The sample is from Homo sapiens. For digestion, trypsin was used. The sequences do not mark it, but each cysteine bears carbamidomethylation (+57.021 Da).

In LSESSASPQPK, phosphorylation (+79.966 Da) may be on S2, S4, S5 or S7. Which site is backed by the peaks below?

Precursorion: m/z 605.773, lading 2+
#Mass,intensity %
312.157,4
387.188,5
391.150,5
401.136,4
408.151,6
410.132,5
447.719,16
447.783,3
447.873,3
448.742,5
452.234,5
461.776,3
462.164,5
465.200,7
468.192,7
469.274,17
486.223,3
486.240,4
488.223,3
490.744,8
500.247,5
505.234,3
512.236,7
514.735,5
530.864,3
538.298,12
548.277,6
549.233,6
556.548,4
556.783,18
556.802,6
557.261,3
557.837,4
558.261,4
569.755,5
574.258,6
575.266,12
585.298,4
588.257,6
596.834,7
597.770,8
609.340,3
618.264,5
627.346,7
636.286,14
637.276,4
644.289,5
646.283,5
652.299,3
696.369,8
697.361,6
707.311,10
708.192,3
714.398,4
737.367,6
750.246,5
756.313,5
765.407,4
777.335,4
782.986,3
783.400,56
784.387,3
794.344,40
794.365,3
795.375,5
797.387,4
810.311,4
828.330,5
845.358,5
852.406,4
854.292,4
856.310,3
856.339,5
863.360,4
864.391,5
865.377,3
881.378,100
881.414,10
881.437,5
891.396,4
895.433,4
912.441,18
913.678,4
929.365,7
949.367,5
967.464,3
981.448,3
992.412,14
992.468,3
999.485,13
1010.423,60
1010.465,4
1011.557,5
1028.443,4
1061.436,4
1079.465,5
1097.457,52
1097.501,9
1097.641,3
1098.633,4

It is S7, and not S5, that fits b6 at 575.266, y5 at 636.286 and y6 at 707.311. The signal assigned to b6 at 575.266, y5 at 636.286 and y7 at 794.344 is compatible with S7 and not with S4. Looking at y7 at 794.344, y8 at 881.378 and y9 at 1010.423, the match is with S7, not with S2. Assigned site S7: LSESSAS[Phospho]PQPK.

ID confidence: 99%
Ion assignments:
469.274 → y4
636.286 → y5
707.311 → y6
794.344 → y7
881.378 → y8
1010.423 → y9
1097.457 → y10
549.233 → y10++
575.266 → b6
538.298 → y5-H3PO4
618.264 → y5-H2O
609.340 → y6-H3PO4
696.369 → y7-H3PO4
783.400 → y8-H3PO4
863.360 → y8-H2O
912.441 → y9-H3PO4
992.412 → y9-H2O
999.485 → y10-H3PO4
500.247 → y10-H3PO4++
312.157 → b3-H2O
486.223 → b5-H2O
557.261 → b6-H2O
644.289 → b7-H3PO4
949.367 → b9-H2O
556.783 → precursor-H3PO4++
391.150 → int SESS